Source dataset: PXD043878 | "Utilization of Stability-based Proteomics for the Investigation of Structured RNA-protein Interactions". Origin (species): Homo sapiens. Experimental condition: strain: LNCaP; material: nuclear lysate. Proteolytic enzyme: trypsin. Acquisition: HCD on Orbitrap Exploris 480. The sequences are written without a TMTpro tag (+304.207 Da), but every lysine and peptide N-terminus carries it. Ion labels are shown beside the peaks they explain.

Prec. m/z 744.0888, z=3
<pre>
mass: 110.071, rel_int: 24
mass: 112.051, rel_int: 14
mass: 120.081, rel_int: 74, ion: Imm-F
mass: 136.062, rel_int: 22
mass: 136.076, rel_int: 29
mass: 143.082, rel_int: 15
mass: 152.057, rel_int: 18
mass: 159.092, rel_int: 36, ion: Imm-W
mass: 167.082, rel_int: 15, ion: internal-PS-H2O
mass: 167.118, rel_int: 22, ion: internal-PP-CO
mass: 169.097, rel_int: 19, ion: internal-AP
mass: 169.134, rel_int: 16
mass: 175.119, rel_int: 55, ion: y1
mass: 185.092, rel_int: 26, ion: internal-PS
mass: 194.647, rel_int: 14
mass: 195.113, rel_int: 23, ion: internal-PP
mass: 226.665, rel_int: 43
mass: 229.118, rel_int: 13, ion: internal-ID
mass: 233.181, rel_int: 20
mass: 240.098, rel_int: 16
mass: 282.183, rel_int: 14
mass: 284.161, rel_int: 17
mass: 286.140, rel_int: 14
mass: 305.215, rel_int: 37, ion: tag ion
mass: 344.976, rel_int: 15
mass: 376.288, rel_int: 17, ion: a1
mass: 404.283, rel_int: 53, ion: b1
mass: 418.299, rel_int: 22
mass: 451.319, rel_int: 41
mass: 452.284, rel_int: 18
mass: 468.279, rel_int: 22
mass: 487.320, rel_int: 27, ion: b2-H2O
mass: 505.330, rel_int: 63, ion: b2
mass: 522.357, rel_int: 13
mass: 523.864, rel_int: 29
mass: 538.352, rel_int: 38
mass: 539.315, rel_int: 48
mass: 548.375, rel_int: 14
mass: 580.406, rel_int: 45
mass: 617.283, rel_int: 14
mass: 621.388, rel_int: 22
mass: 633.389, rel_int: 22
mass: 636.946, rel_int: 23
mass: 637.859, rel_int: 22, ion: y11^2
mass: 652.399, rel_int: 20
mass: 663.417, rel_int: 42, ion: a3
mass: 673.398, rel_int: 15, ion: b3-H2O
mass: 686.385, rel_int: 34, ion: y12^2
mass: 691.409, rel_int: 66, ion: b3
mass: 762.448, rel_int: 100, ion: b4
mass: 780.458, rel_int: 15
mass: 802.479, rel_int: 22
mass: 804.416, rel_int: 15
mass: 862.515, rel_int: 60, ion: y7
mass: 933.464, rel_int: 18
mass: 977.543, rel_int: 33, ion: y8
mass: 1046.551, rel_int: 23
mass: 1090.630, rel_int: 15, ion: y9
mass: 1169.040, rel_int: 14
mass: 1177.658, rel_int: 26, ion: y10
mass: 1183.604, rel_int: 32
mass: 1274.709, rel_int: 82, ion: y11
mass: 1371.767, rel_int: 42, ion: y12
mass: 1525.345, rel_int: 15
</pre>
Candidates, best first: {"VTWAPPPSIDLTNFLVR": "very high"}
Formula: C99[13C]7H165N23[15N]2O27
Precursor error: -1.6 ppm
Bond coverage: 11 of 16
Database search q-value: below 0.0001
Species: Homo sapiens
Neutral mass: 2229.245 Da
Order not fixed by the main ion series: L11-V16